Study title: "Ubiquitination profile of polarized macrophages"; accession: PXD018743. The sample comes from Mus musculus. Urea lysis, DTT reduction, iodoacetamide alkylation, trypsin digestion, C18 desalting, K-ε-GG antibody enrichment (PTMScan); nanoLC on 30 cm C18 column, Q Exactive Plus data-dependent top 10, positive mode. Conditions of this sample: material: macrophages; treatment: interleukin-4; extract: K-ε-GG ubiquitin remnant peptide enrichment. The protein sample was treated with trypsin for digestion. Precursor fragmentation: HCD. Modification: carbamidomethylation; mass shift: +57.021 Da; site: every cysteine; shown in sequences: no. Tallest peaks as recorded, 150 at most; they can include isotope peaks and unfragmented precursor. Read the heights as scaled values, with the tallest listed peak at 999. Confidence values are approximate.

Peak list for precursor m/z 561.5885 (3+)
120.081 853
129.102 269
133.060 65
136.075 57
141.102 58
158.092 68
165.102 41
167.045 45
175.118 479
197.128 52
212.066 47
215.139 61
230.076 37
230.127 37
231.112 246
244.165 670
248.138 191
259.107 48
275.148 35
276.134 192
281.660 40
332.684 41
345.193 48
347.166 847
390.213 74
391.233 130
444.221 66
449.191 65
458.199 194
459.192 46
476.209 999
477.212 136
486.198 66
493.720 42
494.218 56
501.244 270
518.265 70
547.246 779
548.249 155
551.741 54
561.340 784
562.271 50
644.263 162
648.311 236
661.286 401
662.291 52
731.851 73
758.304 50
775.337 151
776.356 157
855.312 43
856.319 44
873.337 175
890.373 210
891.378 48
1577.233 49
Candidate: QFK[GG]FQDNNAEGDR 99%
Mods: a diglycine remnant of ubiquitin on K3; Monoisotopic mass: 1681.7445 Da; Precursor mass error: -0.5 ppm; Cleavages seen: 8 of 12; Protein match: MKIAA0225 protein (Nup205, Q6ZQG1); Neutral mass: 1681.744 Da
Interpreted peaks: 120.08 imm. F, 158.09 y1-NH3, 175.12 y1, 230.08 internal DN, 248.14 a2, 259.11 b2-NH3, 276.13 b2, 347.17 y3, 390.21 internal FK[GG], 458.20 y4-H2O, 476.21 y4, 477.21 y4 isotope, 501.24 b3-NH3, 518.27 b3, 547.25 y5, 548.25 y5 isotope, 644.26 y6-NH3, 648.31 b4-NH3, 661.29 y6, 662.29 y6 isotope, 758.30 y7-NH3, 775.34 y7, 873.34 y8-NH3